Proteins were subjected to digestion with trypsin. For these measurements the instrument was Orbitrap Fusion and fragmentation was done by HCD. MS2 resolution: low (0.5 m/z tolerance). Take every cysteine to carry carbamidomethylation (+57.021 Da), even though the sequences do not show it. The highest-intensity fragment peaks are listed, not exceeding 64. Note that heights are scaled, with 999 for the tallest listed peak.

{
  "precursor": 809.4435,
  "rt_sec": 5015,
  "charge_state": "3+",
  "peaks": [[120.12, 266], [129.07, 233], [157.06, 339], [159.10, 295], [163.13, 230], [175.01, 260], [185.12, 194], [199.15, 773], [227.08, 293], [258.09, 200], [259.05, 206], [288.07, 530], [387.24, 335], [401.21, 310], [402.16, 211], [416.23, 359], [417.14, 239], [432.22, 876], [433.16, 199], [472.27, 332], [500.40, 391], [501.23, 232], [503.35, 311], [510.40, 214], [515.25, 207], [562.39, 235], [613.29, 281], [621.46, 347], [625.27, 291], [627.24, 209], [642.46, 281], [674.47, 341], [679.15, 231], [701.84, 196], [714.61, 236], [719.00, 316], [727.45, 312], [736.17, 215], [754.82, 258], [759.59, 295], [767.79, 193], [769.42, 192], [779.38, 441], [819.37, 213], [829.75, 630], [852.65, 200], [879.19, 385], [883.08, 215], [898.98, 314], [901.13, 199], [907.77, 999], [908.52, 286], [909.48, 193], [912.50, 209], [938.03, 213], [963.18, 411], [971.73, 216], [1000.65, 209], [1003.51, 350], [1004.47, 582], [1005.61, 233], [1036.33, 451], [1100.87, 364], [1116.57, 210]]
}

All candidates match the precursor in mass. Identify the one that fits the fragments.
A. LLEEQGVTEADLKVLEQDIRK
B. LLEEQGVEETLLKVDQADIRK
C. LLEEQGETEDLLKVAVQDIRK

The answer is A, LLEEQGVTEADLKVLEQDIRK. Matched b and y ions stand at 18 for A, 13 for B and 10 for C.

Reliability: confident, 99%
Peak assignments: 129.07 = y1-H2O, 199.15 = a2, 227.08 = b2, 416.23 = y3, 613.29 = b5, 621.46 = y10^2, 679.15 = y11^2, 714.61 = y12^2, 769.42 = b7, 779.38 = y13^2, 829.75 = y14^2, 879.19 = y15^2, 907.77 = y16^2, 971.73 = y17^2, 1000.65 = y8, 1036.33 = y18^2, 1100.87 = y19^2